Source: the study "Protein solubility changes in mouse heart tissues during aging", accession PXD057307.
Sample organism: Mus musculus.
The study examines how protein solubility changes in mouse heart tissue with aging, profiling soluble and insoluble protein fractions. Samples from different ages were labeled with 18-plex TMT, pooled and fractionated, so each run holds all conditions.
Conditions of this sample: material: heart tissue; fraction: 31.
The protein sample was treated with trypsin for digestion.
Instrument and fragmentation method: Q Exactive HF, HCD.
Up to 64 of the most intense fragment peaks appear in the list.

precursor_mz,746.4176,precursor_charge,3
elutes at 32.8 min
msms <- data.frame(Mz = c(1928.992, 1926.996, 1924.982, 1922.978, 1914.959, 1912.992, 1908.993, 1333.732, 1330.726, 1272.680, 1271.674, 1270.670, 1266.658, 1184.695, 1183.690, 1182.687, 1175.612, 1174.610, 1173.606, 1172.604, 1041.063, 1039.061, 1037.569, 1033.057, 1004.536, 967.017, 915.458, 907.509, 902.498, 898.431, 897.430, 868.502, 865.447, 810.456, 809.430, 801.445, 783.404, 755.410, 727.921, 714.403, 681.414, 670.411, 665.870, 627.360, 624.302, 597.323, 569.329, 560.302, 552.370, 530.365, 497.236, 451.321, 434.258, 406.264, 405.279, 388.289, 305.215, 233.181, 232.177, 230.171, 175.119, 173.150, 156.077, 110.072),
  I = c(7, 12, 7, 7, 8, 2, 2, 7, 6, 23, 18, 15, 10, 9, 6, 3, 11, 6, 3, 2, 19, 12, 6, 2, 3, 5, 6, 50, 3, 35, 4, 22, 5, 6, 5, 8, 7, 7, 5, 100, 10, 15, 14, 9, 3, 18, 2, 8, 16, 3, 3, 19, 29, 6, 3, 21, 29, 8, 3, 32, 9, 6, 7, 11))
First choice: [TMTpro]-EYWDK[TMTpro]PEETK[TMTpro]
Estimated probability: 99%
PTMs: a TMTpro tag on the N-terminus, a TMTpro tag on K5 and a TMTpro tag on K10 | Elemental formula: C84[13C]21H160N16[15N]6O30 | Theoretical neutral mass: 2236.2197 Da | Backbone bonds with an ion: 9 of 9 | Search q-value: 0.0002 | Protein: Malonate--CoA ligase ACSF3, mitochondrial (Acsf3, Q3URE1) | Observed mass: 2236.231 Da
Peak identities: 451.321 y1, 552.370 y2, 681.414 y3, 810.456 y4, 907.509 y5, 670.411 y6++, 727.921 y7++, 902.498 y9++, 434.258 b1, 597.323 b2, 783.404 b3, 898.431 b4, 1330.726 b5, 665.870 b5++, 714.403 b6++, 406.264 a1, 569.329 a2, 755.410 a3, 530.365 int(K[TMTpro]P), 305.215 tag ion